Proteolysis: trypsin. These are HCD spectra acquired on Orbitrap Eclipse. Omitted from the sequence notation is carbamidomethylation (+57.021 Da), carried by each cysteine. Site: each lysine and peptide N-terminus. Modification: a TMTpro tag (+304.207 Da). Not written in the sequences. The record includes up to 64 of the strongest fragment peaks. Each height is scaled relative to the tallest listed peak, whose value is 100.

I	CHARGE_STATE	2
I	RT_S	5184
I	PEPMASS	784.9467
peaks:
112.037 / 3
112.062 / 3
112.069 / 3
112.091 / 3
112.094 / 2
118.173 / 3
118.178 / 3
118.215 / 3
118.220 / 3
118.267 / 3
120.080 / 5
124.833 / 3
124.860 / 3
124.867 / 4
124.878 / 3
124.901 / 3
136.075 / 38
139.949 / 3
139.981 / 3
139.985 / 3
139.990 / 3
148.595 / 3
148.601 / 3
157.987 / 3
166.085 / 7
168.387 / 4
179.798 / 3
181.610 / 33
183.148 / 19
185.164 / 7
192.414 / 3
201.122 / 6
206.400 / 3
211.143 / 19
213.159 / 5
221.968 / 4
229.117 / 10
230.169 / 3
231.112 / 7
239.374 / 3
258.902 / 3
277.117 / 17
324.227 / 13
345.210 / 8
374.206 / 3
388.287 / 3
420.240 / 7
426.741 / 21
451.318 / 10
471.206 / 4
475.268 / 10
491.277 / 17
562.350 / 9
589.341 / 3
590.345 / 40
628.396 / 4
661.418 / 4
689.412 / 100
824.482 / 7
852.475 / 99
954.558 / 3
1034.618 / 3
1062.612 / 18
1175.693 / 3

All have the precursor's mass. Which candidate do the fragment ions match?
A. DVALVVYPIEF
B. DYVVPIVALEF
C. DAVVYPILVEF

C: DAVVYPILVEF. Series b and y, matched ions: 3 for A, 2 for B and 8 for C.

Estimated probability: 99%
Matched peaks: {"imm. F": 120.080, "imm. Y": 136.075, "y1": 166.085, "int(PI-CO)": 183.148, "int(LV-CO)": 185.164, "int(VE-CO)": 201.122, "int(PI)": 211.143, "int(LV)": 213.159, "int(VE)": 229.117, "y2-H2O": 277.117, "int(PIL)": 324.227, "int(YPI)": 374.206, "b1": 420.240, "b2": 491.277, "a3": 562.350, "b3": 590.345, "a4": 661.418, "b4": 689.412, "a5": 824.482, "b5": 852.475, "a7": 1034.618, "b7": 1062.612, "b8": 1175.693}